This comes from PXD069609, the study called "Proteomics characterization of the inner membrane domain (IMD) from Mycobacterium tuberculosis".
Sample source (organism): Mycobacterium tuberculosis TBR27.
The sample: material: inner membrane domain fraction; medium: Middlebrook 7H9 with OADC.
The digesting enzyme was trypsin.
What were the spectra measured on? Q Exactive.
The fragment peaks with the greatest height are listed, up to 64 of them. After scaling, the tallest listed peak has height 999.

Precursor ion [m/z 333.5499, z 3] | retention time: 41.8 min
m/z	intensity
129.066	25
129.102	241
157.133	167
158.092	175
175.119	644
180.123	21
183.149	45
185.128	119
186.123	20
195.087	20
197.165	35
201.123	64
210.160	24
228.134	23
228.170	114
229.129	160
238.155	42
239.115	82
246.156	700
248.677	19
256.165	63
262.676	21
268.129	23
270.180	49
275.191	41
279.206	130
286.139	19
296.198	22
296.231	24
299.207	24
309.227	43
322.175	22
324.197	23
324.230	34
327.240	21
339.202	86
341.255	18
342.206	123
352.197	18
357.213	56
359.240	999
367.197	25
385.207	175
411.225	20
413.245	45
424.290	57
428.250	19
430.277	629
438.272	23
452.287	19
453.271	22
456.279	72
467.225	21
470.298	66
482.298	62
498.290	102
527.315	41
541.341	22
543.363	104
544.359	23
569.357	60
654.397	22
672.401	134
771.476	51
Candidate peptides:
- VKVELALAR, almost certain
Modifications: none; Chemical formula: C45H83N13O12; Error: -0.5 ppm; Matched intensity: 74%; Cleavages seen: 7 of 8; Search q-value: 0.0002; Protein's organism: Mycobacterium tuberculosis; Order taken from the database: V1-K2
Fragment annotation: 157.133 [int(LA-CO)], 158.092 [y1-NH3], 175.119 [y1], 180.123 [y3^2], 185.128 [int(LA)], 210.160 [b2-H2O], 228.170 [b2], 229.129 [y2-NH3], 246.156 [y2], 256.165 [int(ALA)], 309.227 [b3-H2O], 324.197 [int(VEL-H2O)], 327.240 [b3], 339.202 [int(KVE-H2O)], 342.206 [int(VEL)], 357.213 [int(KVE)], 359.240 [y3], 413.245 [y4-NH3], 430.277 [y4], 438.272 [b4-H2O], 456.279 [b4], 470.298 [int(KVEL)], 543.363 [y5], 544.359 [y5+i], 569.357 [b5], 654.397 [y6-H2O], 672.401 [y6], 771.476 [y7]